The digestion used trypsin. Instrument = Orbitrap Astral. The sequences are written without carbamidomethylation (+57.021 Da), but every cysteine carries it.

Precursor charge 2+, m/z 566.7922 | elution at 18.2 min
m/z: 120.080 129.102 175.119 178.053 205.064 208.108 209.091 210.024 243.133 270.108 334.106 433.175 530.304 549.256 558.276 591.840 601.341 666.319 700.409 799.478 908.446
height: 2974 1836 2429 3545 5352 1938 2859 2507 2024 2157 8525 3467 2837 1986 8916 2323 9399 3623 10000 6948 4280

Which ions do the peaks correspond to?
y1+ +R = 175.119; y5+ = 530.304; y6+ +A = 601.341; y7+ +V = 700.409; y8+ +V = 799.478; b2+ +M[+15.9949]G = 205.064; b3+ +E = 334.106; b4+ +V = 433.175; b3-CH4SO+ = 270.108; parent-NH3++ = 558.276

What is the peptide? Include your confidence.
M[+15.9949]GEVVANALGR
Certainty: firm

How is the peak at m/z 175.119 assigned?
Peak m/z 175.119 -> y1+: the last residue (R), charge 1+.